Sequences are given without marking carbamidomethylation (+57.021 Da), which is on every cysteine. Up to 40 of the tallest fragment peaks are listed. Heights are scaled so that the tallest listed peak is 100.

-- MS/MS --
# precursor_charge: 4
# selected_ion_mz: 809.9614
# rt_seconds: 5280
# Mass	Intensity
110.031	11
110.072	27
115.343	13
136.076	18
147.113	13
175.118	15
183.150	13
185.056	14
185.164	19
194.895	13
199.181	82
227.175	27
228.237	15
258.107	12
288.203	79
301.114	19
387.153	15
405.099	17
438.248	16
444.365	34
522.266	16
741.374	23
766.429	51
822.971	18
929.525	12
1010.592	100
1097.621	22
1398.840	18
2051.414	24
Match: LLADAEQILLDNAVILPLSHSPAINVIDLR
Confidence in the match: very likely, 90%
Competing matches: none found
Mods: none | Elemental formula: C146H246N38O44 | Monoisotopic mass: 3235.8180 Da | Error: -0.5 ppm | Matched intensity: 65% | Bond coverage: 8 of 29 | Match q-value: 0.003 | From protein: ABC transporter, substrate-binding protein, family 5 (FUT82_03570, A0A0B7GVL9) | Protein positions: 482-511 | Observed mass: 3235.816 Da
Ion assignments: 175.118 = y1, 288.203 = y2, 1010.592 = y9, 1097.621 = y10, 766.429 = y14^2, 822.971 = y15^2, 227.175 = b2, 741.374 = b7, 199.181 = a2, 258.107 = int EQ, 301.114 = int DNA, 522.266 = int PLSHS, 110.072 = H immonium

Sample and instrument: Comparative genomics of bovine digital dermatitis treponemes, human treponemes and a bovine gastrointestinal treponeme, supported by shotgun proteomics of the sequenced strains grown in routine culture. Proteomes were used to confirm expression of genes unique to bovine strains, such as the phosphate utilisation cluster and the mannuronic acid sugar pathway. Experimental condition: material: cell pellet. Cleavage enzyme: trypsin. Instrument = Q Exactive.